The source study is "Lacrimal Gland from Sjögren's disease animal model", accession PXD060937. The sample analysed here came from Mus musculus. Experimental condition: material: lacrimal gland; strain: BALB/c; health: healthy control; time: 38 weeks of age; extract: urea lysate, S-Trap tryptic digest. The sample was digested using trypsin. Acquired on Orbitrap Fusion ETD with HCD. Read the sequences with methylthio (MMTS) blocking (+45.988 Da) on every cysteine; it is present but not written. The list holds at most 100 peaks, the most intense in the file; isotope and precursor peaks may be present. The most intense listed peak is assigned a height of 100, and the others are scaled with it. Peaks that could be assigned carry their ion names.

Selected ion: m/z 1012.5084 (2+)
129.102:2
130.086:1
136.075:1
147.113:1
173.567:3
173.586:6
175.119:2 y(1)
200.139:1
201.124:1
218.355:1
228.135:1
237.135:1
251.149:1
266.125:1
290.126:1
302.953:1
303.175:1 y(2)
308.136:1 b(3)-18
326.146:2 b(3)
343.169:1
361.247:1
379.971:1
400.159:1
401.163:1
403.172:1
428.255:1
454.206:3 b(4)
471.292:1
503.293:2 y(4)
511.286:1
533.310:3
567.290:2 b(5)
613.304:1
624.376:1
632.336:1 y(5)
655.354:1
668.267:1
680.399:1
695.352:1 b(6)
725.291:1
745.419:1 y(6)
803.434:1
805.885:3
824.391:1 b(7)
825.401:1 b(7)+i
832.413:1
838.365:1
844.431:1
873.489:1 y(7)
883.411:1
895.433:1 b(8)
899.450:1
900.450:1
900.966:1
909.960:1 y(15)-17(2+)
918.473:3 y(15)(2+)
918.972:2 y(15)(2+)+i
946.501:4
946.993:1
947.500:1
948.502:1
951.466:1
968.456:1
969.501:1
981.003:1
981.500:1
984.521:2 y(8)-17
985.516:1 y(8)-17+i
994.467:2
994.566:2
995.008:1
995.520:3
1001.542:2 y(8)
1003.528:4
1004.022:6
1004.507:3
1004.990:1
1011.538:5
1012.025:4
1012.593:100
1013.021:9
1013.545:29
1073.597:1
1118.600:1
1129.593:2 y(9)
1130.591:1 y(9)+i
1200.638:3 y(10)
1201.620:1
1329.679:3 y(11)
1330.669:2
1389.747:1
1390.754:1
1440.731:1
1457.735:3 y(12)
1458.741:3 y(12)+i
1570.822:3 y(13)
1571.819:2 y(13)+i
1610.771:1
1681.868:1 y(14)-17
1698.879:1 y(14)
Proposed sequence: TSHQLQEAQQQLESLQR (prob. 99%)
Mods: none
Chemical formula: C83H138N28O31
Calculated mass: 2023.0083 Da
Precursor error: -3.0 ppm
Explained intensity: 18%
Cleavages seen: 14 of 16
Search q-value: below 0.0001
Protein: EF-hand calcium-binding domain-containing protein 4B (Cracr2a, Q3UP38)
Species: Mus musculus
Precursor neutral mass: 2023.002 Da
Order not shown by the fragments: T1-S2, S14-L15